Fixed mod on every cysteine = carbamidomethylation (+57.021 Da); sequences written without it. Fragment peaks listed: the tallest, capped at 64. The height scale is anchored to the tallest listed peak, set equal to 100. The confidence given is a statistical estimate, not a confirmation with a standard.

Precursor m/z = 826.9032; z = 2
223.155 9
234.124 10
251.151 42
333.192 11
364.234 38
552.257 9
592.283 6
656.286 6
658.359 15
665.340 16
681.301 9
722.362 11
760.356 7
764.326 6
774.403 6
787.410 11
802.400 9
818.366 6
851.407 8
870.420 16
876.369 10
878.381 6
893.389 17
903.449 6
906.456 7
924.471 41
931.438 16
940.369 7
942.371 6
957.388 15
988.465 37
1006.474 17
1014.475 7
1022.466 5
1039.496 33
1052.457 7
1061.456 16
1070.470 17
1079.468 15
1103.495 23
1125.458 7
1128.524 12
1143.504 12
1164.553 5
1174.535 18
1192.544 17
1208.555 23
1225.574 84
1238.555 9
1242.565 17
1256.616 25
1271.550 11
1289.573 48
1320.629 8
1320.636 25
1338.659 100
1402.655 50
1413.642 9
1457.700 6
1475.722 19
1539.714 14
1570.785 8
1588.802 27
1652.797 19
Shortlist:
* LHLWDHEM[+15.9949]NKWK, probability 99%
Elemental formula: C76H109N21O19S | Cleavages seen: 8 of 11 | From protein: Exostosin-2 (EXT2, Q93063) | Residues: 570-581 | Organism: Homo sapiens | Precursor neutral mass: 1651.792 Da
Peak labels: 1338.659 -> y10-CH4SO, 1225.574 -> y9-CH4SO, 1402.655 -> y10, 1289.573 -> y9, 251.151 -> b2, 924.471 -> y7-CH4SO, 364.234 -> b3, 988.465 -> y7, 1039.496 -> y8-CH4SO, 1256.616 -> b10-CH4SO, 1103.495 -> y8, 1475.722 -> y11-CH4SO, 1652.797 -> precursor, 931.438 -> b7, 665.340 -> b5, 1539.714 -> y11, 1128.524 -> b9-CH4SO, 333.192 -> y2, 787.410 -> y6-CH4SO, 722.362 -> y5, 552.257 -> internal-HLWD, 802.400 -> b6, 223.155 -> a2, 851.407 -> y6, 1014.475 -> b8-CH4SO, 903.449 -> a7, 774.403 -> a6

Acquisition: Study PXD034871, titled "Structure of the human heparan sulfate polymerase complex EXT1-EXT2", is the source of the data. The analysed material came from Homo sapiens. Sample details: strain: FreeStyle 293-F; material: purified recombinant protein complex (EXT1-EXT2); genotype: co-expression of N-terminally truncated EXT1 and EXT2 (His-tagged, secreted); extract: in-gel trypsin digest. Cleavage enzyme: trypsin. Instrument: Q Exactive.